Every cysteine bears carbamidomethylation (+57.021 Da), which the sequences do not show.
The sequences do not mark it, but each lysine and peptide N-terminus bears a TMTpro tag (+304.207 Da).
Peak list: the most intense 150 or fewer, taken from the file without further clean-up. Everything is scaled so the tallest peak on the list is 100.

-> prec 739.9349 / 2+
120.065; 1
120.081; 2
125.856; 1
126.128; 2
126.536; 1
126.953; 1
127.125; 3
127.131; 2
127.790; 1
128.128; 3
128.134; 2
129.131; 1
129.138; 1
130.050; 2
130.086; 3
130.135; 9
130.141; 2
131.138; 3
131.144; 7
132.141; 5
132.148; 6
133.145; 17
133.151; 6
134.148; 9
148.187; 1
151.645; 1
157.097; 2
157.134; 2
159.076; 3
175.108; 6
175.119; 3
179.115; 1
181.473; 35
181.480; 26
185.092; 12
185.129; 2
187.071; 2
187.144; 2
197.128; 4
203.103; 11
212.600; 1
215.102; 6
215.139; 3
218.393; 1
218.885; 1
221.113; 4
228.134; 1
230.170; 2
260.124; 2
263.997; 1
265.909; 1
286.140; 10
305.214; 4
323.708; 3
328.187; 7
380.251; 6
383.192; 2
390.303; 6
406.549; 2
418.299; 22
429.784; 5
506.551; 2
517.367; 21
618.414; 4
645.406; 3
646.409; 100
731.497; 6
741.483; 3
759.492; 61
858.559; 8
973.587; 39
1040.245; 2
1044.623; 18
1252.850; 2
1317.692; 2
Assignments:
ion	m/z
y1	120.07
y2	221.11
b1	418.30
b2	517.37
b3	646.41
b4	759.49
b5	858.56
b6	973.59
b7	1044.62
y2-H2O	203.10
a1	390.30
a3	618.41
a4	731.50
internal AI-CO	157.13
internal DA-CO	159.08
internal AI	185.13
internal DA	187.07
internal IT-CO	187.14
internal IT-H2O	197.13
internal VD	215.10
internal IT	215.14
internal VDA	286.14
internal IVD	328.19
intact tag	305.21
reporter ion	126.13
reporter ion	127.13
reporter ion	127.13
reporter ion	128.13
reporter ion	128.13
reporter ion	129.13
reporter ion	129.14
reporter ion	130.14
reporter ion	130.14
reporter ion	131.14
reporter ion	131.14
reporter ion	132.14
reporter ion	132.15
reporter ion	133.15
reporter ion	133.15
reporter ion	134.15
Assignment: IVEIVDAITTT
Estimated confidence: 0.99
Close rivals: none in contention
Modifications: only the fixed ones | Formula: C60[13C]7H116N12[15N]2O22 | Precursor error: -0.8 ppm | Intensity explained: 75% | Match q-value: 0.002 | From protein: ATP-dependent 6-phosphofructokinase, muscle type (Pfkm, P47857) | Stretches of unproven order: I8-T9

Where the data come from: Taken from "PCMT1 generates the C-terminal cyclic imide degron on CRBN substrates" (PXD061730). The study covers Homo sapiens and Mus musculus. Experimental condition: run type: fraction series; material: hippocampus; tmt channels: wild type and Crbn knockout mice (4 each); fraction: 14. Digest: trypsin. The instrument was Orbitrap Eclipse, and the fragmentation method was HCD.